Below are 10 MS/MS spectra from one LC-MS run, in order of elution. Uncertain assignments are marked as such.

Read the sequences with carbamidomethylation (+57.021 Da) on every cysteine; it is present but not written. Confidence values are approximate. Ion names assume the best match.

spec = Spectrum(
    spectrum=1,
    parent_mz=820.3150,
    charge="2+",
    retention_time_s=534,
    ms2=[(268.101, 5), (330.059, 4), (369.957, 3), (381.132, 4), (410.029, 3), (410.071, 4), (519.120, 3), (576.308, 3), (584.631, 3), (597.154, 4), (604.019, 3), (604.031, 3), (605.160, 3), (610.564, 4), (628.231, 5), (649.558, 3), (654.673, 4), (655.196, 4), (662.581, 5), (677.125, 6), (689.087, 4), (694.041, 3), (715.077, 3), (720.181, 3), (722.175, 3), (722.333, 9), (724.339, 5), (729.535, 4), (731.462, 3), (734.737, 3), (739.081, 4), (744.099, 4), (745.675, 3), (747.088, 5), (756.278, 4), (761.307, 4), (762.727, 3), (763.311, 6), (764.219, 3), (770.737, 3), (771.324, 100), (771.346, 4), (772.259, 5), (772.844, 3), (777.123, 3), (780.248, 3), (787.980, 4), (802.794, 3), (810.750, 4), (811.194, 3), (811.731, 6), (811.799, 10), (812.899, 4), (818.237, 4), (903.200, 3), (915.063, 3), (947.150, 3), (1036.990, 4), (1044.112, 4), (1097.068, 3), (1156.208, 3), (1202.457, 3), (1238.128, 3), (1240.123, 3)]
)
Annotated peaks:
* 576.308 = y5
* 1202.457 = y10
* 381.132 = b3 +RGS(+79.97)
* 605.160 = b5 +GS(+79.97)
* 720.181 = b6 +D
* 771.324 = p-H3PO4²⁺
* 811.799 = p-NH3²⁺
Rank 1: RGS(+79.97)GS(+79.97)DQESQSVSR (prob. 0.75); alternatively RGS(+79.97)GSDQES(+79.97)QSVSR (prob. 0.05)
The doubt is over which residue is modified.

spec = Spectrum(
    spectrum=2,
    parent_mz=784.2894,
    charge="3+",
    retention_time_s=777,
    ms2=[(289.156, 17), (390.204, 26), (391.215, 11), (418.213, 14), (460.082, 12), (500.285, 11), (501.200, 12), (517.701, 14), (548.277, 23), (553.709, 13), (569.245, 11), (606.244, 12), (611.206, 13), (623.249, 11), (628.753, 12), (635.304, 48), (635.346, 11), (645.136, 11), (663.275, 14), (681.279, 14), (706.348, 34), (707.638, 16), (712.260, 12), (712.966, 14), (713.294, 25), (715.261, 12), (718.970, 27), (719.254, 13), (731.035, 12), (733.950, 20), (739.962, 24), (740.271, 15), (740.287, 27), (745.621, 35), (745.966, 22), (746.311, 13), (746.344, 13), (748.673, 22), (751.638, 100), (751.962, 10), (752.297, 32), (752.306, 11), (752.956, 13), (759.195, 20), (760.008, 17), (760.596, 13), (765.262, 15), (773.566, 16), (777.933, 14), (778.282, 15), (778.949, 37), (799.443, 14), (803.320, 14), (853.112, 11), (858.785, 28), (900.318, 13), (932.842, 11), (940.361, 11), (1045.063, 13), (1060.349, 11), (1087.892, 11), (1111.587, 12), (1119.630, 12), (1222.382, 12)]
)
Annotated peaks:
* 390.204 = y4
* 548.277 = y6 +GT
* 635.304 = y7 +S
* 706.348 = y8 +A
* 501.200 = y10²⁺ +S(+79.97)Q
* 778.282 = y15²⁺
* 900.318 = y17²⁺ +ED
* 681.279 = b6
* 940.361 = b9 +DGS
* 1222.382 = b11 +S(+79.97)D
* 858.785 = b15²⁺
* 1060.349 = b20²⁺
* 663.275 = b6-H2O
* 751.638 = p-H3PO4³⁺
Rank 1: HLDGEEDGSS(+79.97)DQS(+79.97)QASGTTGGR (prob. 0.90); alternatively HLDGEEDGS(+79.97)SDQS(+79.97)QASGTTGGR (prob. 0.10)
The doubt is over which residue is modified.
Intensity explained: 31% | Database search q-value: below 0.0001

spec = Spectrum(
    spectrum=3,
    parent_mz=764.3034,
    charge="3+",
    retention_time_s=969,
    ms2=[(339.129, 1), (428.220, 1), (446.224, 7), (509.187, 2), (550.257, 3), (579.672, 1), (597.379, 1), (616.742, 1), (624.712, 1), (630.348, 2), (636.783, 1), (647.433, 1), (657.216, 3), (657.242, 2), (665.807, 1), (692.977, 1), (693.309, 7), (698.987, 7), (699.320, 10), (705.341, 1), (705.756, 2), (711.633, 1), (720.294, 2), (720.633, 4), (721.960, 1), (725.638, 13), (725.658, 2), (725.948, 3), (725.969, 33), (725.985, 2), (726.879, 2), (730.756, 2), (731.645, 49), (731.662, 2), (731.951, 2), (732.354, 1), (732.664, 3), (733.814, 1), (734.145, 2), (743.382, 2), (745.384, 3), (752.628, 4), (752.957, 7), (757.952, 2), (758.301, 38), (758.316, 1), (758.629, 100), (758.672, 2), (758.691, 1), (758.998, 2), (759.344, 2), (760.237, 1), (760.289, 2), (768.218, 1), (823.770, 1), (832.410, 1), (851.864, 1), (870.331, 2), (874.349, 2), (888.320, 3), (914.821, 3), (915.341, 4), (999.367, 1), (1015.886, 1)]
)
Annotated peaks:
* 446.224 = y4
* 630.348 = y6 +LA
* 745.384 = y7 +D
* 832.410 = y8 +S
* 509.187 = b4
* 428.220 = y4-H2O
* 699.320 = y13-H3PO4²⁺
* 616.742 = b11-H3PO4²⁺
* 657.216 = b11-NH3²⁺
* 874.349 = b16-H3PO4²⁺
* 914.821 = b16-NH3²⁺
* 731.645 = p-H3PO4³⁺
* 758.301 = p-H2O³⁺
* 758.629 = p-NH3³⁺
Rank 1: QRGS(+79.97)ETGSET(+79.97)HESDLAPSDK (prob. 0.35); alternatively QRGS(+79.97)ETGS(+79.97)ETHESDLAPSDK (prob. 0.30); alternatively QRGSETGS(+79.97)ET(+79.97)HESDLAPSDK (prob. 0.05); alternatively QRGS(+79.97)ET(+79.97)GSETHESDLAPSDK (prob. 0.05)
The doubt is over which residue is modified.

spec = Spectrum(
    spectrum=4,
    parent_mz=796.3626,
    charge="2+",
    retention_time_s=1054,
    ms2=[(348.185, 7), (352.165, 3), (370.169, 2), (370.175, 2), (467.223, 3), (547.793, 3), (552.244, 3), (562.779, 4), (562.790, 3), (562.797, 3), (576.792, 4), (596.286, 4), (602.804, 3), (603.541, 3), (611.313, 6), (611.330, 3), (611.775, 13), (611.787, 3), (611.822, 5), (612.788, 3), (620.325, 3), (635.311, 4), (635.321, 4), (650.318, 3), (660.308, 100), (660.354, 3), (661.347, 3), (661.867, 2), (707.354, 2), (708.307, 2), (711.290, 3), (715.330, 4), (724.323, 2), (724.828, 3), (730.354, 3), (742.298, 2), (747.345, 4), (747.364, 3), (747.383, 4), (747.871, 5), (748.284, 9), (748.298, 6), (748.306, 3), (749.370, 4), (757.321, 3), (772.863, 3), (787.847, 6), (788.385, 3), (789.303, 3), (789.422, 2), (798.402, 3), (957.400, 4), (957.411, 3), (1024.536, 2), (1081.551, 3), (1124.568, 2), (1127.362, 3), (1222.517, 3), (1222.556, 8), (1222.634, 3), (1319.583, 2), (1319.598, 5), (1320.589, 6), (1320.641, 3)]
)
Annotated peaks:
* 757.321 = y6
* 957.400 = y8 +AE
* 1222.556 = y11 +PPA
* 611.775 = y11²⁺
* 1319.598 = y12 +P
* 660.308 = y12²⁺
* 724.323 = y13²⁺ +Q
* 370.175 = b4
* 467.223 = b5 +P
* 635.311 = b7 +PA
* 788.385 = y7-H3PO4
* 1124.568 = y11-H3PO4
* 562.790 = y11-H3PO4²⁺
* 611.313 = y12-H3PO4²⁺
* 715.330 = y13-H2O²⁺
* 352.165 = b4-H2O
* 747.364 = p-H3PO4²⁺
* 787.847 = p-NH3²⁺
* 724.828 = y13²⁺+i
* 747.871 = p-H3PO4²⁺+i
Rank 1: GSQPPPAAES(+79.97)QSSLR (prob. 0.35); alternatively GSQPPPAAESQSS(+79.97)LR (prob. 0.30); alternatively GSQPPPAAESQS(+79.97)SLR (prob. 0.30)
The doubt is over which residue is modified.

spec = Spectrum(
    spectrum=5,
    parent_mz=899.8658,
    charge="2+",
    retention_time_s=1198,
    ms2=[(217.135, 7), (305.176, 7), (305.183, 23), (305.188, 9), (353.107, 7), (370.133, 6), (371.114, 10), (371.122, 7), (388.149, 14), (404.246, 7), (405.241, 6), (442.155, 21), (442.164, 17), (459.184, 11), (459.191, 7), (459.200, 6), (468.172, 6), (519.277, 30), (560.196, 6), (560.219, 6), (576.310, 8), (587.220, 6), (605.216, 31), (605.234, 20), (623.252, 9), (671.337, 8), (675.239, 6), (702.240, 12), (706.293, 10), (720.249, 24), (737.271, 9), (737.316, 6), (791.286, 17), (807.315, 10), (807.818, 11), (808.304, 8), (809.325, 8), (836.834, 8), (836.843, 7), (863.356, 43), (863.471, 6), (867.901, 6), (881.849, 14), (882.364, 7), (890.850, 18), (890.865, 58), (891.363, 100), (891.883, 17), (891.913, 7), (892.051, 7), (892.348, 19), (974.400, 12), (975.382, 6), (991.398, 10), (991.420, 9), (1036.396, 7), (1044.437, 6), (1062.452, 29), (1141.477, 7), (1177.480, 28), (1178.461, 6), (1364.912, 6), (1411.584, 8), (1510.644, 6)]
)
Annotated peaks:
* 305.183 = y3 +ASK
* 404.246 = y4 +V
* 519.277 = y5 +D
* 863.356 = y7 +TY(+79.97)
* 991.420 = y8 +Q
* 1062.452 = y9 +A
* 1177.480 = y10 +D
* 1411.584 = y12 +AY
* 706.293 = y12²⁺
* 807.315 = y14²⁺ +SD
* 388.149 = b4
* 459.184 = b5 +A
* 737.271 = b7 +YD
* 808.304 = b8 +A
* 974.400 = y8-NH3
* 1044.437 = y9-H2O
* 370.133 = b4-H2O
* 371.122 = b4-NH3
* 442.155 = b5-NH3
* 605.216 = b6-NH3
* 720.249 = b7-NH3
* 791.286 = b8-NH3
* 890.850 = p-H2O²⁺
* 891.363 = p-NH3²⁺
* 807.818 = y14²⁺+i
Rank 1: QGSDAYDAQTY(+79.97)DVASK (prob. 0.99)
Intensity explained: 56%

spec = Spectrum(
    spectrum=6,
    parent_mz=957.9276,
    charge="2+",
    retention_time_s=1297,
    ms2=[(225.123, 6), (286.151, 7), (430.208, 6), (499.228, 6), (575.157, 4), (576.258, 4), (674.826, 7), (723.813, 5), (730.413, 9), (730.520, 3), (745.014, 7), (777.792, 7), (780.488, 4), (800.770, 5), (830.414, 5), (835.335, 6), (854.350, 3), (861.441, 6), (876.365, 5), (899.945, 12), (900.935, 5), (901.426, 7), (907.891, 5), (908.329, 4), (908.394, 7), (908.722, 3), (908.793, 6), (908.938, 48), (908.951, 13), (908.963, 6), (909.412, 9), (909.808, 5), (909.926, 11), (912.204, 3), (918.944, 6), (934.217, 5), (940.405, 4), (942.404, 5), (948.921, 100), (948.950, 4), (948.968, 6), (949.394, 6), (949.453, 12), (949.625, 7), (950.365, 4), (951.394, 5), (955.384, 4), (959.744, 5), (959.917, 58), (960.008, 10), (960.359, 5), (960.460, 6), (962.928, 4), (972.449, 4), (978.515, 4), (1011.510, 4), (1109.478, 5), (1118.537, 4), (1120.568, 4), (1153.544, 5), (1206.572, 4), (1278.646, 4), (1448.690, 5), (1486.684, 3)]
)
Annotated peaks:
* 730.413 = y7
* 960.460 = y9 +DD
* 1118.537 = y11 +GT
* 286.151 = b2 +ER
* 430.208 = b4 +GS
* 854.350 = b8
* 955.384 = b9 +T
* 835.335 = b16²⁺
* 499.228 = b5-H3PO4
* 972.449 = b10-H3PO4
* 876.365 = b17-NH3²⁺
* 908.938 = p-H3PO4²⁺
* 948.921 = p-H2O²⁺
* 949.394 = p-NH3²⁺
Rank 1: ERGSS(+79.97)LSGTDDGAQEVVK (prob. 0.70); alternatively ERGSSLS(+79.97)GTDDGAQEVVK (prob. 0.25)
The doubt is over which residue is modified.

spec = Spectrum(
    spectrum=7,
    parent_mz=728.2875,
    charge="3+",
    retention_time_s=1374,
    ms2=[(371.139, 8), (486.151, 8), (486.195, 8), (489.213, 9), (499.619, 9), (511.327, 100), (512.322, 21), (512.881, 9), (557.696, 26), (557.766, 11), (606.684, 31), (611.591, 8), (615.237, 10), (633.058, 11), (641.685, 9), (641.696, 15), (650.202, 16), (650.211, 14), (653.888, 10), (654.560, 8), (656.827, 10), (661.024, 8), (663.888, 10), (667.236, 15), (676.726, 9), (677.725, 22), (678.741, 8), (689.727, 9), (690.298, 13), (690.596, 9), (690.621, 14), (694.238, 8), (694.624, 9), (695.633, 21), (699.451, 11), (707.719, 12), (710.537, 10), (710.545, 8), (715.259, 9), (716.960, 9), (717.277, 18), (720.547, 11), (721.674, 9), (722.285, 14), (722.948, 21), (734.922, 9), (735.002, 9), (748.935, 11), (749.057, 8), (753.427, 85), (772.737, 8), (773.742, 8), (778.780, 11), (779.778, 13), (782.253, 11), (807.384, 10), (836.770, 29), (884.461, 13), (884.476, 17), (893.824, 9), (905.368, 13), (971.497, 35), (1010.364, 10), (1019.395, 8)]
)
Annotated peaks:
* 511.327 = y5
* 753.427 = y7 +NQ
* 884.461 = y8 +M
* 971.497 = y9 +S
* 615.237 = b4
* 606.684 = b9²⁺
* 650.202 = b10²⁺ +S
* 772.737 = b12²⁺ +MN
* 836.770 = b13²⁺ +Q
* 371.139 = b6-H3PO4²⁺
* 557.696 = b9-H3PO4²⁺
* 641.685 = b10-NH3²⁺
* 1010.364 = b17-NH3²⁺
* 695.633 = p-H3PO4³⁺
* 722.285 = p-H2O³⁺
Rank 1: Y(+79.97)RSQS(+79.97)GEDESMNQPGPIK (prob. 0.50); alternatively YRS(+79.97)QS(+79.97)GEDESMNQPGPIK (prob. 0.30); alternatively Y(+79.97)RS(+79.97)QSGEDESMNQPGPIK (prob. 0.10)
The doubt is over which residue is modified.

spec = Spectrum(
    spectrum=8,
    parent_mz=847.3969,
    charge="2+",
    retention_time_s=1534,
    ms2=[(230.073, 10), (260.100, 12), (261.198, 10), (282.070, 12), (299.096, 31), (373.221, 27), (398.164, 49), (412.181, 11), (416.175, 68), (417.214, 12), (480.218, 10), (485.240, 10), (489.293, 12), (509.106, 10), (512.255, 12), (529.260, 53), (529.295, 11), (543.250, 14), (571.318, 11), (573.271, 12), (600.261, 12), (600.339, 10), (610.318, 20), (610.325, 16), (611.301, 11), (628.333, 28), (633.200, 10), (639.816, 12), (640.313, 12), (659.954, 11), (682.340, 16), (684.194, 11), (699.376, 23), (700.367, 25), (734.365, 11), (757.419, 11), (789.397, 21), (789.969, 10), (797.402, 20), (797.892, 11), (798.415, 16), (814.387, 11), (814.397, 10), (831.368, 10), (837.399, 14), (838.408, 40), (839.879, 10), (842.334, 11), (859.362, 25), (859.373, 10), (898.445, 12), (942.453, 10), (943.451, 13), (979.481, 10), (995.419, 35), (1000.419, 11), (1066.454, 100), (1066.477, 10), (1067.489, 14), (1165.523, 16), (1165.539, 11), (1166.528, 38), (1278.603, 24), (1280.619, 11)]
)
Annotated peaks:
* 373.221 = y3 +PTR
* 571.318 = y5 +PT
* 995.419 = y8 +DQT(+79.97)
* 1066.454 = y9 +A
* 1165.523 = y10 +V
* 1278.603 = y11 +I
* 639.816 = y11²⁺
* 230.073 = b2 +ND
* 416.175 = b4 +SV
* 529.260 = b5 +I
* 628.333 = b6 +V
* 699.376 = b7 +A
* 814.397 = b8 +D
* 942.453 = b9 +Q
* 299.096 = b3-H2O
* 398.164 = b4-H2O
* 610.318 = b6-H2O
* 611.301 = b6-NH3
* 682.340 = b7-NH3
* 600.339 = a6
* 798.415 = p-H3PO4²⁺
* 640.313 = y11²⁺+i
Rank 1: NDSVIVADQT(+79.97)PTPTR (prob. 0.95)
Intensity explained: 51% | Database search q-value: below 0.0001

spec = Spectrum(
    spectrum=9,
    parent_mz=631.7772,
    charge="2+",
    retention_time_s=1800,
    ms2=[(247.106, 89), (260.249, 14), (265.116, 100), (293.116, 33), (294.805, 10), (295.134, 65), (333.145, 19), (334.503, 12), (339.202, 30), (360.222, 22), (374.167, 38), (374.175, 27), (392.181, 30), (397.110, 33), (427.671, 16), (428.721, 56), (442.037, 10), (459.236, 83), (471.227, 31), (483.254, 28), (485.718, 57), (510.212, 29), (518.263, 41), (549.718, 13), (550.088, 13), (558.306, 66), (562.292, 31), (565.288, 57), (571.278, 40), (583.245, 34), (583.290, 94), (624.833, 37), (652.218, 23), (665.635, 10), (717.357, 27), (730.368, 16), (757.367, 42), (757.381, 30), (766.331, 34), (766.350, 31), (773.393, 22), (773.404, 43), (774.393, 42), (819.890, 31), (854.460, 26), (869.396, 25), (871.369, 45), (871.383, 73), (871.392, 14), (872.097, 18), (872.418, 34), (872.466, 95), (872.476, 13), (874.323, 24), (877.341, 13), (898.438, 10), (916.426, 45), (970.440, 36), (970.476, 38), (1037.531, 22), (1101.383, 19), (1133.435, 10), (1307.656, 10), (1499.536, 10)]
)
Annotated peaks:
* 871.369 = y7
* 970.440 = y8 +V
* 485.718 = y8²⁺
* 293.116 = b2 +EY
* 392.181 = b3 +V
* 459.236 = y4-H3PO4
* 558.306 = y5-H3PO4
* 766.331 = y6-H2O
* 773.393 = y7-H3PO4
* 427.671 = y7-NH3²⁺
* 872.466 = y8-H3PO4
* 518.263 = y9-H3PO4²⁺
* 374.167 = b3-H2O
* 265.116 = a2
Rank 1: EYVSQVS(+79.97)WGK (prob. 0.95)
Intensity explained: 32%

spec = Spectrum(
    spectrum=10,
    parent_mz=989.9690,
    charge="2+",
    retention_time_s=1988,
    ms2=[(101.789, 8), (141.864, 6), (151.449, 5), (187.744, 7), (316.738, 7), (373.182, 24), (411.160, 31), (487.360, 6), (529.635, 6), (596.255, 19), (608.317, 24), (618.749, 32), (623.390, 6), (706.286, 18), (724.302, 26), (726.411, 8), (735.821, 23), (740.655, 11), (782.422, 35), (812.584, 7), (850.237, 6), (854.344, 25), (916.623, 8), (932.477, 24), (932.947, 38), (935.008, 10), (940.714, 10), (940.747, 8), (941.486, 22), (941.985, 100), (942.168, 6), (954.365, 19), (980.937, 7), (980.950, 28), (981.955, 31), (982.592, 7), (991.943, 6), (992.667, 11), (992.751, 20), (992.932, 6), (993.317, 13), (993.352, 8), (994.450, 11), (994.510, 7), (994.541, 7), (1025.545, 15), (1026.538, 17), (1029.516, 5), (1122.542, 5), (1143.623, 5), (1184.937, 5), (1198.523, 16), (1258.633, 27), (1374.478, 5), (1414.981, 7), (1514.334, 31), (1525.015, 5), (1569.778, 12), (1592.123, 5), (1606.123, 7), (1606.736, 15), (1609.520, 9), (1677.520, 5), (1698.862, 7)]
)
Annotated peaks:
* 411.160 = y3 +S(+79.97)PK
* 724.302 = y6 +EPS
* 954.365 = y8 +TE
* 1198.523 = y10 +LM
* 1606.736 = y14
* 373.182 = b3 +SER
* 1025.545 = b9
* 706.286 = y6-H2O
* 980.950 = p-H2O²⁺
Rank 1: SERPPTILMTEEPSS(+79.97)PK (prob. 0.70); alternatively SERPPTILMTEEPS(+79.97)SPK (prob. 0.15)
The doubt is over which residue is modified.

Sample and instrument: Species of origin: Homo sapiens. Sample conditions: strain: HEK293T; material: cell lysate; extract: TiO2 phosphopeptide enrichment. The digest was prepared with trypsin.